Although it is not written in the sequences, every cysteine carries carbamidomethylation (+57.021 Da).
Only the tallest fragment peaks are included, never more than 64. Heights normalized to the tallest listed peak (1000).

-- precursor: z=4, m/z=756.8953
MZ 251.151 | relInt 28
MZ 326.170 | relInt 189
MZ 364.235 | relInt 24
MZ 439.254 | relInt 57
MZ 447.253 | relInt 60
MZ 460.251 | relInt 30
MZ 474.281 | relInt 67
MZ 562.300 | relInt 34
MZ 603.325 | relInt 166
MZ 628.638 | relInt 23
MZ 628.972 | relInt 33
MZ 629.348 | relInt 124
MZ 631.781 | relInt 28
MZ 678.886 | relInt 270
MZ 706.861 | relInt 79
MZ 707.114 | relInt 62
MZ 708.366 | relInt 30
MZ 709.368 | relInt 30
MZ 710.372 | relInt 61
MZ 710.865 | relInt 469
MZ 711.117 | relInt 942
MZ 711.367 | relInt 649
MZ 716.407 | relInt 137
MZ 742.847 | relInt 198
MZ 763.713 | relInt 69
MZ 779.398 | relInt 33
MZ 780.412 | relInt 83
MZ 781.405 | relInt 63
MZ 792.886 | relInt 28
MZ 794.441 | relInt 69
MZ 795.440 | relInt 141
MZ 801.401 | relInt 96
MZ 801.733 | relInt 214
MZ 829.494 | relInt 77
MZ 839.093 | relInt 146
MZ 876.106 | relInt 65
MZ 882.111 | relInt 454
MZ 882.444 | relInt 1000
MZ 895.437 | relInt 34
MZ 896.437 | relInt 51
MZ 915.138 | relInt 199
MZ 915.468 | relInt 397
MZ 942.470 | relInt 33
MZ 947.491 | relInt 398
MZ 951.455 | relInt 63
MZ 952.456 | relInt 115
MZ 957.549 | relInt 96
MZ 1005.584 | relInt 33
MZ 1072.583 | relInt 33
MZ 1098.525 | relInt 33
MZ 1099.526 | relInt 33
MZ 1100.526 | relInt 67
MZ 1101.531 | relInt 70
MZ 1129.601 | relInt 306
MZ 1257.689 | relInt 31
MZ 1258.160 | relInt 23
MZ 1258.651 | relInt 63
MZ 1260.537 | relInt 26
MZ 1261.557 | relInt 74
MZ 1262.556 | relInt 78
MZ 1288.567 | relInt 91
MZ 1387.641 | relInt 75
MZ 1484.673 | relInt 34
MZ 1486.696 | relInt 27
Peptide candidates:
1) ALPVEILNERDESSDVKGDQLIEWLR - high
Modifications: none
Molecular formula: C132H214N36O45
Mass error: -1.4 ppm
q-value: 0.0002
Protein: Uncharacterized protein (NEMVEDRAFT_v1g243529, A7S8B2)
Fragment matches:
326.17 PVE internal
439.25 LPVE internal
474.28 y3
603.33 y4
629.35 y10^2+
678.89 y11^2+
710.87 y24^4+
711.12 y24^4+ iso1
711.37 y24^4+ iso2
716.41 y5
763.71 y19^3+
801.40 y20^3+
801.73 y20^3+ iso1
829.49 y6
839.09 y21^3+
882.11 y22^3+
882.44 y22^3+ iso1
915.14 y23^3+
915.47 y23^3+ iso1
947.49 y24^3+
957.55 y7
1072.58 y8
1098.53 b20^2+
1129.60 y9
1257.69 y10
1258.16 y21^2+
1258.65 y21^2+ iso1

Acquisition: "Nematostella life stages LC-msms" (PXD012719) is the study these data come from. The sample was taken from Nematostella vectensis. Enzyme: trypsin. Spectra were recorded on Q Exactive using HCD fragmentation.